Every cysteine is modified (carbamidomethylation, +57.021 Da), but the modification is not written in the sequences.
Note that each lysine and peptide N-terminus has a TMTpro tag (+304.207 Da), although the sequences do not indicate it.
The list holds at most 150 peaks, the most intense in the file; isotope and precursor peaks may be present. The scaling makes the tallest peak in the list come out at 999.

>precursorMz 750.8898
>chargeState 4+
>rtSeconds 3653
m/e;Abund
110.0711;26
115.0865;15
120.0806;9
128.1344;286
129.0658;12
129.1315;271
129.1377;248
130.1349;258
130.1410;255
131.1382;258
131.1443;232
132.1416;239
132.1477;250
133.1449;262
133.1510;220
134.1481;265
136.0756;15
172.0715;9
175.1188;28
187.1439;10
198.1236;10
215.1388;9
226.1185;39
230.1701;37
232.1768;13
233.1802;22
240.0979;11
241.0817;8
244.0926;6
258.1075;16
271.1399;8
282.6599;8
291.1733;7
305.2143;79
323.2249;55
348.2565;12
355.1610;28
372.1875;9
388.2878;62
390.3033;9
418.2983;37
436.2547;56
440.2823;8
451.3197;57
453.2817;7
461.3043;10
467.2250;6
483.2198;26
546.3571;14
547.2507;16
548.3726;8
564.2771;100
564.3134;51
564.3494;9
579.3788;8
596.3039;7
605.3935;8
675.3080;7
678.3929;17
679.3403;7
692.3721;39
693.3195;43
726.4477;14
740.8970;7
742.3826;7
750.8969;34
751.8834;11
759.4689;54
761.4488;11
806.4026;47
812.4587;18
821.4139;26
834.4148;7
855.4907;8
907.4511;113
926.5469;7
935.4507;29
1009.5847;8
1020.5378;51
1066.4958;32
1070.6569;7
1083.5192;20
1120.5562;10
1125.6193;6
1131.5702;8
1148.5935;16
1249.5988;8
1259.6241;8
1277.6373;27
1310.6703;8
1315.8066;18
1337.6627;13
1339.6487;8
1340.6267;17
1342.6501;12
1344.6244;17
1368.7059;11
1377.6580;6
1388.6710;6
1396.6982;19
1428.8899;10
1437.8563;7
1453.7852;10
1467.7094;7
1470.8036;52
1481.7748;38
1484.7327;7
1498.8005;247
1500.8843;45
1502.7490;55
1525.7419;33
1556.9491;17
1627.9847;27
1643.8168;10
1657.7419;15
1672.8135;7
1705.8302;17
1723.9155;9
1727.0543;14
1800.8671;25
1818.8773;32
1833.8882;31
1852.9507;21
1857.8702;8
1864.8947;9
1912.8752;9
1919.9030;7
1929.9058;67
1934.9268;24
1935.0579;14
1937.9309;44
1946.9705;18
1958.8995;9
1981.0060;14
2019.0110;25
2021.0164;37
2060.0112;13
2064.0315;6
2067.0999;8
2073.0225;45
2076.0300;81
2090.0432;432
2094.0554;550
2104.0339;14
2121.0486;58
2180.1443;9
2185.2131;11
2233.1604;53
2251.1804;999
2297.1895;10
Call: MQQENMKPQEQLTLEPYER
Confidence in the match: 0.99
Bonds covered: 16 of 18 | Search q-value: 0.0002 | Species: Rattus norvegicus | Neutral mass: 2999.530 Da
Peaks accounted for:
128.13 reporter ion
129.13 reporter ion
134.15 reporter ion
133.14 reporter ion
130.13 reporter ion
131.14 reporter ion
130.14 reporter ion
132.15 reporter ion
129.14 reporter ion
1498.80 b7
132.14 reporter ion
131.14 reporter ion
133.15 reporter ion
907.45 y7
564.28 y4
305.21 intact tag
436.25 b1
1502.75 y12
1470.80 a7
564.31 b2
1020.54 y8
806.40 y6
693.32 y5
692.37 b3
1481.77 b7-NH3
1066.50 b6
935.45 b5
355.16 int. PQE
175.12 y1
1277.64 y10
483.22 int. PQEQ
821.41 b4
1852.95 b10
678.39 int. NMK
547.25 y4-NH3
1148.59 y9
136.08 imm. Y
1935.06 y13
1981.01 b11
2180.14 y15
1723.92 b9
1131.57 y9-NH3
1259.62 y10-H2O
596.30 int. PQEQL
740.90 b7-H2O(2+)
675.31 y5-H2O
1484.73 y12-H2O
1388.67 y11-NH3
467.23 y3

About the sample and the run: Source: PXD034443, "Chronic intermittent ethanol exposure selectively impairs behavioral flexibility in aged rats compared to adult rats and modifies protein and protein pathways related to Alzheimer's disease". The analysed material came from Rattus norvegicus. Digestion: trypsin. Spectra were acquired on Q Exactive HF.